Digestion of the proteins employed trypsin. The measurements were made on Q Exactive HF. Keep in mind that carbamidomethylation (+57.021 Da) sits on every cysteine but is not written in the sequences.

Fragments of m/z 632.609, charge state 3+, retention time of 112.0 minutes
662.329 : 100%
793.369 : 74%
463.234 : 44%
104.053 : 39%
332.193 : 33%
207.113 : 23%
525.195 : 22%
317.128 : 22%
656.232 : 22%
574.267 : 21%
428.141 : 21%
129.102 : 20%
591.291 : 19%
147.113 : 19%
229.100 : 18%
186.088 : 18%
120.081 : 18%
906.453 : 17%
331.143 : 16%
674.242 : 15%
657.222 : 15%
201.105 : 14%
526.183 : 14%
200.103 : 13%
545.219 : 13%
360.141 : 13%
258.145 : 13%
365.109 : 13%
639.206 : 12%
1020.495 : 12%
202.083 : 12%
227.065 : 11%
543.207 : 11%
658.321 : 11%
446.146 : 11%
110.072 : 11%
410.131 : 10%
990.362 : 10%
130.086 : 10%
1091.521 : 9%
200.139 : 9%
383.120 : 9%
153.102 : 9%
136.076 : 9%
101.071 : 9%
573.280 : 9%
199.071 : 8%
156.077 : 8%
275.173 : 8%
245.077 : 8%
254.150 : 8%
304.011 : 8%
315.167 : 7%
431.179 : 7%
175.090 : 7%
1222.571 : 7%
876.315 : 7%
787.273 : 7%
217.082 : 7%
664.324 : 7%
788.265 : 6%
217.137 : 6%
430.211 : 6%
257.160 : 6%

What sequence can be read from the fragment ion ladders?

Precursor m/z = 632.609, charge = 3+, neutral mass = 1894.805 Da.

y series, reading in from the C-terminus, initial value water plus a proton (19.018):
y1 147.113: +128.095 = K
y2 275.173: +128.060 = Q
y3 332.193: +57.020 = G
y4 463.234: +131.041 = M
y5 591.291: +128.057 = Q
y6 662.329: +71.038 = A
y7 793.369: +131.040 = M
y8 906.453: +113.084 = L/I
y9 1020.495: +114.042 = N
y10 1091.521: +71.026 = A
y11 1222.571: +131.050 = M
The gap from the last y ion to the whole peptide (MH+) is 673.24, which corresponds to residues not identified by this step

b-ion ladder, read starting at the N-terminus, from a single proton (1.007):
b2 245.077: +244.070 = a gap (could be D + E, or M(+15.99) + P, in either order)
b4 446.146: +201.069 = a gap (could be N + S, in either order)
b5 543.207: +97.061 = P
b6 674.242: +131.035 = M
b8 876.315: +202.073 = a gap (could be A + M, or D + S, in either order)
b9 990.362: +114.047 = N

What the steps support is <gap 244.070><gap 201.069>PMMANLMAQMGQK; they leave the rest open. Leu and Ile weigh the same, so both are written L.

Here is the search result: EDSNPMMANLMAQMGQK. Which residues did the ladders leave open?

- ED: calculated 244.070, observed 244.070
- SN: calculated 201.075, observed 201.069
Peptide mass: 1894.805 Da (calculated).

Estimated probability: 0.99
Ions assigned:
- 101.071: immonium Q
- 104.053: immonium M
- 129.102: y1-H2O
- 130.086: y1-NH3
- 147.113: y1
- 186.088: internal-AN
- 200.103: internal-AQ
- 201.105: internal-PM-CO
- 202.083: internal-SN
- 217.082: a2
- 227.065: b2-H2O
- 229.100: internal-PM
- 245.077: b2
- 257.160: y2-H2O
- 258.145: y2-NH3
- 275.173: y2
- 315.167: y3-NH3
- 317.128: internal-MAN
- 331.143: internal-MAQ
- 332.193: y3
- 360.141: internal-PMM
- 428.141: b4-H2O
- 430.211: internal-MANL
- 431.179: internal-PMMA
- 446.146: b4
- 463.234: y4
- 525.195: b5-H2O
- 526.183: b5-NH3
- 543.207: b5
- 545.219: internal-PMMAN
- 574.267: y5-NH3
- 591.291: y5
- 656.232: b6-H2O
- 657.222: b6-NH3
- 662.329: y6
- 674.242: b6
- 787.273: b7-H2O
- 788.265: b7-NH3
- 793.369: y7
- 876.315: b8
- 906.453: y8
- 990.362: b9
- 1020.495: y9
- 1091.521: y10
- 1222.571: y11